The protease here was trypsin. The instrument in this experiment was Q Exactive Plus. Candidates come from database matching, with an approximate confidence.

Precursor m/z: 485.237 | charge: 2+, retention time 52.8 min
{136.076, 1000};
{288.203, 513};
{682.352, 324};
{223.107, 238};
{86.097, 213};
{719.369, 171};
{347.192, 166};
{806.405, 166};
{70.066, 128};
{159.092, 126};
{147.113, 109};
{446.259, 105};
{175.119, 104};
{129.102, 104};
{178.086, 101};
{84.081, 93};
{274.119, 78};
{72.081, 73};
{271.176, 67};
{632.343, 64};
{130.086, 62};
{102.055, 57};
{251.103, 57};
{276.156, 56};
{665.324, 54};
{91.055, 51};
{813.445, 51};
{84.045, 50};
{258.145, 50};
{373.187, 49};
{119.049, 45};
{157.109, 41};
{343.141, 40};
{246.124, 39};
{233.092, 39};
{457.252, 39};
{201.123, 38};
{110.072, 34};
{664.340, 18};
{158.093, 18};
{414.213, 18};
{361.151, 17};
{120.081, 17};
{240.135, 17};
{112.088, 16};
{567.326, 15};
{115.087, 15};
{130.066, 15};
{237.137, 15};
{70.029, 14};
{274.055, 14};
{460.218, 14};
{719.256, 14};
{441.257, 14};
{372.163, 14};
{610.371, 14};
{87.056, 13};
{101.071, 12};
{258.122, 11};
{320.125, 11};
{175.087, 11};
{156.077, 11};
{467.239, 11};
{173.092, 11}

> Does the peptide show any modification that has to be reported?
No, none to report.

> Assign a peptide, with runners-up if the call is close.
YSSWVAEK (confidence 99%)

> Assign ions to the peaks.
136.08,imm Y
223.11,a2
719.37,y6
347.19,y3
806.41,y7
159.09,imm W
147.11,y1
446.26,y4
129.10,y1-H2O
84.08,imm K-NH3
274.12,int. SW
72.08,imm V
632.34,y5
130.09,y1-NH3
102.06,imm E
251.10,b2
276.16,y2
84.05,imm E-H2O
258.15,y2-H2O
373.19,int. SWV
343.14,int. SSW-H2O
246.12,int. SW-CO
233.09,b2-H2O
361.15,int. SSW
460.22,int. SSWV
320.13,b3-H2O